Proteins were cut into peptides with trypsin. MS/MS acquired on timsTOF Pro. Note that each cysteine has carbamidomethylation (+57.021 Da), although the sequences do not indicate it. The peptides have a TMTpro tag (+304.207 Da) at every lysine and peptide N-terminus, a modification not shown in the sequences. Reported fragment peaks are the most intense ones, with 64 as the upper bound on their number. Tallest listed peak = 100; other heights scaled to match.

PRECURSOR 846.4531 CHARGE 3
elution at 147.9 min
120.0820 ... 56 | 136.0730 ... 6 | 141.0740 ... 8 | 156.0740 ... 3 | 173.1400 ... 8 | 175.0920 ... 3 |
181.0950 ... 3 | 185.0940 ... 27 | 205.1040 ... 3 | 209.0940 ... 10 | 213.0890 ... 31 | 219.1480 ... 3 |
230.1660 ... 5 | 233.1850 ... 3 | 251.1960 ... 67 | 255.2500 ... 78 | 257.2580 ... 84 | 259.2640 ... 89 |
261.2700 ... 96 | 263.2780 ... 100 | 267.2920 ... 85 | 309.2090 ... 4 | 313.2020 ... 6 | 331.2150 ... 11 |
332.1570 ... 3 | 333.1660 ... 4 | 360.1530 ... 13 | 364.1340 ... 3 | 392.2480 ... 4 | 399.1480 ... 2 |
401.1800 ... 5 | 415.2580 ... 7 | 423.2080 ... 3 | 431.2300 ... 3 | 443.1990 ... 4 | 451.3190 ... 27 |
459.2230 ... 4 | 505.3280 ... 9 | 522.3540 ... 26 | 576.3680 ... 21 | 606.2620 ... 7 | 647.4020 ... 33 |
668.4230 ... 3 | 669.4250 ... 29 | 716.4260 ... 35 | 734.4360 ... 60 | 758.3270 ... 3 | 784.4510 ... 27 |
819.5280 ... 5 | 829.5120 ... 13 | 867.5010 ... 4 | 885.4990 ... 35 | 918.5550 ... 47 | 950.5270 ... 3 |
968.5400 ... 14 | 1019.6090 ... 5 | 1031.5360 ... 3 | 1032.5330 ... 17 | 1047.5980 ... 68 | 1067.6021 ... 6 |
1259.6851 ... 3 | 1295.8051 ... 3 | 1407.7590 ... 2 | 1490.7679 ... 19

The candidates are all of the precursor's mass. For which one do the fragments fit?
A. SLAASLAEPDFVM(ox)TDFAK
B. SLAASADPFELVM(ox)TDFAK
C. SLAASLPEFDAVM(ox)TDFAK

Answer: A

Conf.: 99%
Fragment ions: Imm-F 120.0820, PDF internal 360.1530, b1 392.2480, y1 451.3190, PDFV internal 459.2230, b2 505.3280, y2 522.3540, b3 576.3680, PDFVM(ox) internal 606.2620, b4 647.4020, y3 669.4250, b5-H2O 716.4260, b5 734.4360, y4 784.4510, b6-H2O 829.5120, y5 885.4990, b7 918.5550, y6-CH4SO 968.5400, a8 1019.6090, y6 1032.5330, b8 1047.5980, y7-CH4SO 1067.6021, b10 1259.6851